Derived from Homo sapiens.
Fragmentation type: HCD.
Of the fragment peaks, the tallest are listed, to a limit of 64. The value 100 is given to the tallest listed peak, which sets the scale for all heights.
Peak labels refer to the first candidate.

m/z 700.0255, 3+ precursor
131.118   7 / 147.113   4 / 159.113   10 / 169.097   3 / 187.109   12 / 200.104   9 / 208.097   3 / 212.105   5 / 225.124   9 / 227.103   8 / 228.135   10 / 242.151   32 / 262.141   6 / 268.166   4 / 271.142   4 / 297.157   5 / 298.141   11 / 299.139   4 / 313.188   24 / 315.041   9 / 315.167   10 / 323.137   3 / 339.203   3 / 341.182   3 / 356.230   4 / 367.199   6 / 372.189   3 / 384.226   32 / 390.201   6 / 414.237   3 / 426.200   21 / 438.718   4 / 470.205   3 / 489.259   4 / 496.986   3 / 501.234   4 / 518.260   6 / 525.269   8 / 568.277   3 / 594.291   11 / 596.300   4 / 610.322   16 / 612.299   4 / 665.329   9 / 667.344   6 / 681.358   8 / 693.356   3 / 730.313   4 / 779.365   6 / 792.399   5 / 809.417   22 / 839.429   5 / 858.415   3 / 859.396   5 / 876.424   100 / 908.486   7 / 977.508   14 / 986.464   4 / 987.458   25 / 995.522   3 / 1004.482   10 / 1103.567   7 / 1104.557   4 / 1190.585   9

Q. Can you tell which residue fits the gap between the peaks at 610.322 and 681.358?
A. A residue mass of 71.037, that of alanine (A), matches the observed gap of 71.036.

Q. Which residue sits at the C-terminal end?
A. Lysine, symbol K.

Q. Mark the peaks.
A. y1+ 147.113; VS-CO internal 159.113; AP internal 169.097; VS internal 187.109; QA internal 200.104; PN internal 212.105; b2-NH3+ 225.124; PE internal 227.103; QV internal 228.135; b2+ 242.151; y2+ 262.141; QAA internal 271.142; QVS-H2O internal 297.157; APE internal 298.141; b3+ 313.188; QVS internal 315.167; a4+ 356.230; b4-NH3+ 367.199; y3-H2O+ 372.189; b4+ 384.226; y3+ 390.201; QVSV internal 414.237; PEAQ internal 426.200; y7++ 438.718; y4-NH3+ 501.234; y4+ 518.260; PEAQV internal 525.269; b6+ 610.322; PEAQVS internal 612.299; y5+ 665.329; b7+ 681.358; PNFQQD internal 730.313; y6+ 779.365; b8-NH3+ 792.399; b8+ 809.417; y7-H2O+ 858.415; y7-NH3+ 859.396; y7+ 876.424; b9+ 908.486; b10-H2O+ 977.508; y8-H2O+ 986.464; y8-NH3+ 987.458; b10+ 995.522; y8+ 1004.482; y10+ 1190.585

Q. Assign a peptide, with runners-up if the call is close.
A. LQAAPEAQVSVQPNFQQDK (99%)

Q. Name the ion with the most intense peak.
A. m/z 876.424 represents y7+, namely the last 7 residues (PNFQQDK), charge 1+.

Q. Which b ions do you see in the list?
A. b2, b3, b4, b6, b7, b8, b9 and b10.

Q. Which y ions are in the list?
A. y1, y2, y3, y4, y5, y6, y7, y8 and y10.

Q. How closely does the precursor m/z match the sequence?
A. +2.7 ppm, based on a calculated m/z of 700.0236.